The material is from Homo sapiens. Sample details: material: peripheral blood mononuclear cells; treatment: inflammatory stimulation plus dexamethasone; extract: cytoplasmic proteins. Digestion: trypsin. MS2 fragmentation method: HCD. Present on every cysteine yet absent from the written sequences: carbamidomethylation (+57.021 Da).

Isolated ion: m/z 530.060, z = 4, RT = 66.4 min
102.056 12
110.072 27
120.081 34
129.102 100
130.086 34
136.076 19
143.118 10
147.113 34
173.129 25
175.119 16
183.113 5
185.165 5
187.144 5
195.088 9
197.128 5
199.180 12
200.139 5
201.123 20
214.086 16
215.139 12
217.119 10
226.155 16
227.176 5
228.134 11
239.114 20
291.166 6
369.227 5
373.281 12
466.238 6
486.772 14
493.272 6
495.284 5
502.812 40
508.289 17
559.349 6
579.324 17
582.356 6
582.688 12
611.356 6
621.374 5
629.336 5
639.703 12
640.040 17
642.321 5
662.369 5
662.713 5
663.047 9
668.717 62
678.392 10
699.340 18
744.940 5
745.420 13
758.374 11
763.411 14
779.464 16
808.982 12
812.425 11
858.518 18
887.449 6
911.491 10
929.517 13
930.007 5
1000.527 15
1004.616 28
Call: ISGDKKLEEIPKYKDLLK 99%
Mods: none
Formula: C97H165N23O29
Monoisotopic mass: 2116.2144 Da
Intensity explained: 56%
Bond coverage: 12 of 17
Protein match: 26S proteasome non-ATPase regulatory subunit 12 (PSMD12, O00232)
Location: 290-307
Protein's organism: Homo sapiens
Residues whose order the peaks leave open: G3-D4, L7-E8, P11-K12, Y13-D15
Annotation: {"immonium E": 102.056, "y1-18": 129.102, "y1-17": 130.086, "immonium Y": 136.076, "y1": 147.113, "a2": 173.129, "b2-18": 183.113, "y3^2": 187.144, "b2": 201.123, "b8^3": 291.166, "y3": 373.281, "y8^2": 502.812, "y9^2": 559.349, "y14^3": 582.356, "y14^3+i": 582.688, "b6-18": 611.356, "y16^3": 639.703, "y16^3+i": 640.040, "y17^3": 668.717, "y12^2": 744.940, "internal PKYKDL": 745.420, "y6": 779.464, "y13^2": 808.982, "b16^2": 929.517, "b9": 1000.527, "y8": 1004.616}